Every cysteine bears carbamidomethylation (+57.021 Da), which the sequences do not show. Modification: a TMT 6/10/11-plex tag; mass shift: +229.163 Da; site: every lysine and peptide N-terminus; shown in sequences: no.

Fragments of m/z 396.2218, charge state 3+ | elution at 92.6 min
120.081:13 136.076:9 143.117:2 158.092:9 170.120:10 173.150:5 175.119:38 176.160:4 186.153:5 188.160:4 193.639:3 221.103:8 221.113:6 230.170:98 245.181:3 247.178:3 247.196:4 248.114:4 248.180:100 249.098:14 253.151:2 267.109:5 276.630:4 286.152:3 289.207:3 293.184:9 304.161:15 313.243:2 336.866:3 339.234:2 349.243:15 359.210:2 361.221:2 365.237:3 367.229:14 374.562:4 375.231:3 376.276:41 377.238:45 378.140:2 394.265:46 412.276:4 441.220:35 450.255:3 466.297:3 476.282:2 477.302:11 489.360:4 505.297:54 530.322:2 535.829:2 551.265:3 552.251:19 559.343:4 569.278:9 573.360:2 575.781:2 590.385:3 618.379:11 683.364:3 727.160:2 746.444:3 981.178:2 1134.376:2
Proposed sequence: FQLQHER
How sure: almost certain
Calculated monoisotopic mass: 1185.6457 Da
Precursor error: -1.8 ppm
Share of listed intensity explained: 52%
Bond coverage: 6 of 6
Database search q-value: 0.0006
Protein match: Mitochondrial thiamine pyrophosphate carrier (SLC25A19, Q9HC21)
Protein positions: 43-49
Labelled peaks: 230.170: tag ion | 505.297: b2 | 377.238: b1 | 175.119: y1 | 441.220: y3 | 552.251: y4-NH3 | 304.161: y2 | 349.243: a1 | 120.081: imm. F | 477.302: a2 | 618.379: b3 | 158.092: y1-NH3 | 569.278: y4 | 221.113: y3²⁺ | 276.630: y4-NH3²⁺ | 551.265: y4-H2O | 590.385: a3 | 286.152: y2-H2O | 746.444: b4

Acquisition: Sample: Homo sapiens. Experimental condition: material: lung tissue; clinical group: never-smoker lung adenocarcinoma without EGFR or ALK alteration; extract: tryptic peptides, high-pH reversed-phase fraction, global proteome; fraction: 23. The digestion used trypsin. MS instrument: Q Exactive | fragmentation: HCD.